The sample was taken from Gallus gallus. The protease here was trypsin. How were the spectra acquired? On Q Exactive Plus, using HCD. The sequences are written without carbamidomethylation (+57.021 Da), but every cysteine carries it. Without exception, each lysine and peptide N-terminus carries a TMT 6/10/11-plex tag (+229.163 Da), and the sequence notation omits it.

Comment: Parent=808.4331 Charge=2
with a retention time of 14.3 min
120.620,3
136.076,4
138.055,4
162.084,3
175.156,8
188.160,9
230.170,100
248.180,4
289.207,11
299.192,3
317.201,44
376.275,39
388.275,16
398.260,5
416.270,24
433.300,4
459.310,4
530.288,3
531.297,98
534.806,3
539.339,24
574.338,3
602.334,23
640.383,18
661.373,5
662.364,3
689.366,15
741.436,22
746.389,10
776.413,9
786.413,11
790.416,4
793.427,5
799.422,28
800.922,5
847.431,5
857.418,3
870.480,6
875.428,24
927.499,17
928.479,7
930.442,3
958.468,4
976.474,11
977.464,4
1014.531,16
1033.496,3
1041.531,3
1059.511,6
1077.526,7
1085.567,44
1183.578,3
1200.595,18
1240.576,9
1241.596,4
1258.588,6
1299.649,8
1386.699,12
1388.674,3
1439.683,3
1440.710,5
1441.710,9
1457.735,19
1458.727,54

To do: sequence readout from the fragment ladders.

Precursor m/z 808.4331 at 2+ works out to 1614.852 Da neutral mass.

y ladder, read from the C-terminal end, beginning with water plus a proton (19.018):
y1 376.275: +357.257 = K(+229.16)
y2 539.339: +163.064 = Y
y3 640.383: +101.044 = T
y4 741.436: +101.053 = T
y5 870.480: +129.044 = E
y6 927.499: +57.019 = G
y7 1014.531: +87.032 = S
y8 1085.567: +71.036 = A
y9 1200.595: +115.028 = D
y10 1299.649: +99.054 = V
Step from the last y ion to MH+: 316.21 = S with the terminal +229.16

b series read N-terminus first; origin at a proton (1.007):
b1 317.201: +316.194 = S with the terminal +229.16
b2 416.270: +99.069 = V
b3 531.297: +115.027 = D
b4 602.334: +71.037 = A
b5 689.366: +87.032 = S
b6 746.389: +57.023 = G
b7 875.428: +129.039 = E
b8 976.474: +101.046 = T
b9 1077.526: +101.052 = T
b10 1240.576: +163.050 = Y
MH+ less water exceeds the last b ion by 357.27, corresponding to K(+229.16)

Match: SVDASGETTYK, calculated mass 1614.851 Da.

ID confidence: very strong
Fragment matches: whole tag at 230.170, b3 at 531.297, b1 at 317.201, y8 at 1085.567, y1 at 376.275, prec-H2O 2+ at 799.422, b7 at 875.428, y2 at 539.339, b2 at 416.270, b4 at 602.334, y4 at 741.436, y3 at 640.383, y9 at 1200.595, y6 at 927.499, y7 at 1014.531, a2 at 388.275, b5 at 689.366, b8 at 976.474, a1 at 289.207, b6 at 746.389, b10 at 1240.576, y10 at 1299.649, b9 at 1077.526, b9-H2O at 1059.511, y5 at 870.480, a7 at 847.431, b2-H2O at 398.260, a5 at 661.373, immonium Y at 136.076, b8-H2O at 958.468, a4 at 574.338, y9-NH3 at 1183.578, b7-H2O at 857.418